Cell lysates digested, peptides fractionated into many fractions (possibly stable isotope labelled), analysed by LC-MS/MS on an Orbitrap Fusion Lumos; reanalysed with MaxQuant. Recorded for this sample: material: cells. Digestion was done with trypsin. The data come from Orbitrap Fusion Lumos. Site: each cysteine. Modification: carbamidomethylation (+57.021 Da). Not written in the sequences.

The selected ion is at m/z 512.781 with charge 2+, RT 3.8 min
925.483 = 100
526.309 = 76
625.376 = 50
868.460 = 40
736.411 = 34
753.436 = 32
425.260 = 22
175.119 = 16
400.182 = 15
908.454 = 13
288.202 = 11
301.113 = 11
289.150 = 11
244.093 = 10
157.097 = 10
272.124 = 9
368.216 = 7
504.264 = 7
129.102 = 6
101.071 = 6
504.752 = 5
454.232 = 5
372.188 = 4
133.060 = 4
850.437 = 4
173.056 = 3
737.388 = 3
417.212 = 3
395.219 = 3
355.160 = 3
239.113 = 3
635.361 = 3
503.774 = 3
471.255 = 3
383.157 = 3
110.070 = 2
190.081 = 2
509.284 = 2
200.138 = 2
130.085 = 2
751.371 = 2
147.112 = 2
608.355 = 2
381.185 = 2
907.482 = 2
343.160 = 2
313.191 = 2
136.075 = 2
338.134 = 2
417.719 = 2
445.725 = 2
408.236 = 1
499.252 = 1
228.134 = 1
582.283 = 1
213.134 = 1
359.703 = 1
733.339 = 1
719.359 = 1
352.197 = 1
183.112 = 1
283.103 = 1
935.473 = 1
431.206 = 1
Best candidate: VGDQVTHIR (confidence 0.99)
Elemental formula: C43H73N15O14
Bond coverage: 8 of 8
Measured neutral mass: 1023.547 Da
Assigned peaks: {"immonium Q": 101.071, "immonium H": 110.070, "a2": 129.102, "b2": 157.097, "internal GD": 173.056, "y1": 175.119, "internal QV-CO": 200.138, "internal QV": 228.134, "internal TH": 239.113, "internal DQ": 244.093, "b3": 272.124, "y2": 288.202, "internal GDQ": 301.113, "y5++": 313.191, "internal DQV": 343.160, "internal THI": 352.197, "y6-H2O++": 368.216, "a4": 372.188, "b4-NH3": 383.157, "b4": 400.182, "y3-NH3": 408.236, "b8-NH3++": 417.212, "y3": 425.260, "a5": 471.255, "b5": 499.252, "p-H2O++": 503.774, "p-NH3++": 504.264, "y4-NH3": 509.284, "y4": 526.309, "b6-H2O": 582.283, "y5-NH3": 608.355, "y5": 625.376, "y6-NH3": 736.411, "y6": 753.436, "b8": 850.437, "y7": 868.460, "y8-NH3": 908.454, "y8": 925.483}